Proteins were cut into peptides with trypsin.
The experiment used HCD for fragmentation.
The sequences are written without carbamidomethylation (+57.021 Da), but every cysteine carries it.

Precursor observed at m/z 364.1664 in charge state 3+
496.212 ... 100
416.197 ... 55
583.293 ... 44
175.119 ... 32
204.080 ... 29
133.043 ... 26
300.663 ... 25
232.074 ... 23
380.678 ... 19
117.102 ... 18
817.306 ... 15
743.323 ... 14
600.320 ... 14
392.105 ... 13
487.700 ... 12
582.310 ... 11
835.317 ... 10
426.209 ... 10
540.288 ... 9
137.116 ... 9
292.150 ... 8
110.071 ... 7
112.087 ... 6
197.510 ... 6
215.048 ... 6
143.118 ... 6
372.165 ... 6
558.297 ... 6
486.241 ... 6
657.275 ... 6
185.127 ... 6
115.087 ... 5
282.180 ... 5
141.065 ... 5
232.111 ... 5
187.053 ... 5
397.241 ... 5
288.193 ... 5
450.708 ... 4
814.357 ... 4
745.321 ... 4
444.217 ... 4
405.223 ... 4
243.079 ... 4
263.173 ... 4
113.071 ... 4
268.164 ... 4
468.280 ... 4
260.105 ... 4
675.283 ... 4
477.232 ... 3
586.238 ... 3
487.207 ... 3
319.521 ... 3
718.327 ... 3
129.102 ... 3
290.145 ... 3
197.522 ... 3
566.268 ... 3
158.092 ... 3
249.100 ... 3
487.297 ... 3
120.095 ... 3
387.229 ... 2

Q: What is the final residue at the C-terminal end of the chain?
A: Arginine, symbol R.

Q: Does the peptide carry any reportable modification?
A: No reportable modification.

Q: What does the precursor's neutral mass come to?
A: 1089.477 Da, calculated as (m/z − 1.00728) × 3.

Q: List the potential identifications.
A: VCACPGRDR
Estimated probability: 99%

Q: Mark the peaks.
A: [(175.119, "y1"), (290.145, "y2"), (600.320, "y5"), (300.663, "y5++"), (380.678, "y6++"), (416.197, "y7++"), (496.212, "y8++"), (260.105, "b2"), (158.092, "y1-NH3"), (486.241, "y4-NH3"), (582.310, "y5-H2O"), (583.293, "y5-NH3"), (292.150, "y5-NH3++"), (743.323, "y6-NH3"), (372.165, "y6-NH3++"), (814.357, "y7-NH3"), (487.207, "y8-H2O++"), (487.700, "y8-NH3++"), (232.111, "a2"), (204.080, "int. CA-CO"), (232.074, "int. CA"), (392.105, "int. CAC"), (426.209, "int. PGRD"), (112.087, "imm(R-NH3)"), (133.043, "imm(C(cam))")]

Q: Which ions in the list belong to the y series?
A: y1, y2, y5, y6, y7 and y8.

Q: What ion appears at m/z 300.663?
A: Assignment for m/z 300.663: y5++, i.e. the last 5 residues (PGRDR), charge 2+.

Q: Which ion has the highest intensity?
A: At m/z 496.212 the ion is y8++, which denotes the last 8 residues (CACPGRDR), charge 2+.